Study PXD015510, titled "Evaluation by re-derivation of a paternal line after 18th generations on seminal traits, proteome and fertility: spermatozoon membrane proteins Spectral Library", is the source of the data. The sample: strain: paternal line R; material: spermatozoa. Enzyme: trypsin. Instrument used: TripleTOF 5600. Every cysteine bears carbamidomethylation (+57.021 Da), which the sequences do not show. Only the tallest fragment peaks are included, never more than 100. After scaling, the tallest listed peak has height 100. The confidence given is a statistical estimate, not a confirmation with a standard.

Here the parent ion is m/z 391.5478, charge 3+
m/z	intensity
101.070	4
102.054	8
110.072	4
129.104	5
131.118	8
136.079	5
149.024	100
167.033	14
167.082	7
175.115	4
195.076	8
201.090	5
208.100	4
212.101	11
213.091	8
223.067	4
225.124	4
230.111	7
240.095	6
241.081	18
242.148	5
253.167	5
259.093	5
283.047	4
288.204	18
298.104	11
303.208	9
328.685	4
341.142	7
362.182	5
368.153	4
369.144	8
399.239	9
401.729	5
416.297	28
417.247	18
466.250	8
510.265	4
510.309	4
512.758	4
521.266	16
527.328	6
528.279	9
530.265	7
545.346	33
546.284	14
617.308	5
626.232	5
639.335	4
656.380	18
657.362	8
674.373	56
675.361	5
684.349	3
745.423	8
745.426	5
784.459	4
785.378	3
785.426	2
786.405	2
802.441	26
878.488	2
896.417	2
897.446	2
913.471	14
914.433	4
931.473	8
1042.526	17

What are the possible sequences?
- IQEGAEELRK, probability 0.99

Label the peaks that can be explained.
674.37	y5
545.35	y4
416.30	y3
802.44	y7
656.38	y5-H2O
241.08	int EE-H2O
1042.53	y9-NH3
521.27	y9-H2O++
913.47	y8-H2O
528.28	int EELR
657.36	y5-NH3
102.05	E immonium
745.42	y6
931.47	y8
466.25	y8++
530.27	y9++
527.33	y4-H2O
401.73	y7++
242.15	b2
259.09	int EE
101.07	Q immonium
225.12	b2-NH3
328.69	y5-H2O++
785.43	y7-NH3

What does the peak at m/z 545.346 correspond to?
mz=545.346; ion=y4; description=the last 4 residues (ELRK), charge 1+

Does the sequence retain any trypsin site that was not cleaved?
1, C-terminal to R9.

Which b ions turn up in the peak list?
b2.

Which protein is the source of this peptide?
ADP ribosylation factor 4 (ARF4, A0A5F9DUZ2), residues 100 to 109; it is shared, with other genes numbering 1.